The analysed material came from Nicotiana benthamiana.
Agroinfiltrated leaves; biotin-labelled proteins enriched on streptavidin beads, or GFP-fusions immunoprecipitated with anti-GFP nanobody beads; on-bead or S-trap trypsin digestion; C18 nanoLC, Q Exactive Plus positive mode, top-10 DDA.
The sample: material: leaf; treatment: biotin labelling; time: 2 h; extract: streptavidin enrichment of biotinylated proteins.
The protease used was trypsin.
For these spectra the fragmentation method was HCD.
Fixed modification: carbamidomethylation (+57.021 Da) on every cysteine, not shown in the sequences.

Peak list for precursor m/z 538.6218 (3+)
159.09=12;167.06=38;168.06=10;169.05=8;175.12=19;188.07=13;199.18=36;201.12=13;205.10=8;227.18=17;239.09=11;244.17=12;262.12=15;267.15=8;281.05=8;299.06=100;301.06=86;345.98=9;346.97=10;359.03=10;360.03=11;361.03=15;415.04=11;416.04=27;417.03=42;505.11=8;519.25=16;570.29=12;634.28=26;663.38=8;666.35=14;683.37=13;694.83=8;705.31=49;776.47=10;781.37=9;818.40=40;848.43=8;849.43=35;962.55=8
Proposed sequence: IGNVADIIIADQSER
Estimated confidence: near certain, 99%
PTMs: none
Chemical formula: C68H116N20O25
Theoretical neutral mass: 1612.8420 Da
Error: +0.9 ppm
Share of listed intensity explained: 24%
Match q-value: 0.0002
Measured neutral mass: 1612.844 Da
Stretches of unproven order: I1-D6, Q12-E14
What each peak is: 175.12 y1, 267.15 b3-H2O, 519.25 y4, 570.29 b6, 634.28 y5, 666.35 b7-NH3, 683.37 b7, 705.31 y6, 818.40 y7